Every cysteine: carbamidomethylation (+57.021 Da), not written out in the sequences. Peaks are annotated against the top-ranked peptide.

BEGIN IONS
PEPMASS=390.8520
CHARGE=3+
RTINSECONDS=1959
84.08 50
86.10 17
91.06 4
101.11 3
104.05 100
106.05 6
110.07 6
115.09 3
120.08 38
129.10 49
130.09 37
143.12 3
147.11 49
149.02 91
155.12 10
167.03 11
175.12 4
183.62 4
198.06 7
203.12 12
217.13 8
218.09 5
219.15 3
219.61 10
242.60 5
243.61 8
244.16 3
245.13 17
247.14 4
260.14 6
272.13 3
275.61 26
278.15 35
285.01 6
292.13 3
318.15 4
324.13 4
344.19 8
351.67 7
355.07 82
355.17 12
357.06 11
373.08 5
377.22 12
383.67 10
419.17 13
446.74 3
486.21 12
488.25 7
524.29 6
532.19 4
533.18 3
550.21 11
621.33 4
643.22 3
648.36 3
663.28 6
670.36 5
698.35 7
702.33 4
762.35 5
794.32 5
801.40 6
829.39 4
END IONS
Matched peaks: 147.11 y1; 278.15 y2; 377.22 y3; 524.29 y4; 621.33 y5; 446.74 y7(2+); 218.09 b3(2+); 550.21 b4; 275.61 b4(2+); 324.13 b5(2+); 794.32 b6; 129.10 y1-18; 130.09 y1-17; 260.14 y2-18; 486.21 b4-64; 532.19 b4-18; 533.18 b4-17; 344.19 internal-PFV; 84.08 imm. K-17; 101.11 imm. K; 104.05 imm. M; 120.08 imm. F
Rank 1: M[Oxidation]MRDPFVMK
Conf.: 60%
Other candidates: MM[Oxidation]RDPFVMK (35%)
Taxon: Nitrospira moscoviensis
Precursor neutral mass: 1169.534 Da

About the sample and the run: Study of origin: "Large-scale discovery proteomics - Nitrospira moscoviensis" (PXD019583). Taxon: Nitrospira moscoviensis. Recorded for this sample: run type: fraction series; strain: M-1; genome: NZ_CP011801.1; material: cells; medium: NOB mineral salts medium with nitrite; setting: membrane bioreactor, steady state; extract: soluble protein fraction, high pH reversed-phase fractionated; fraction: high pH fraction 6. Protein digestion was performed with trypsin. The measurements were made on Q Exactive.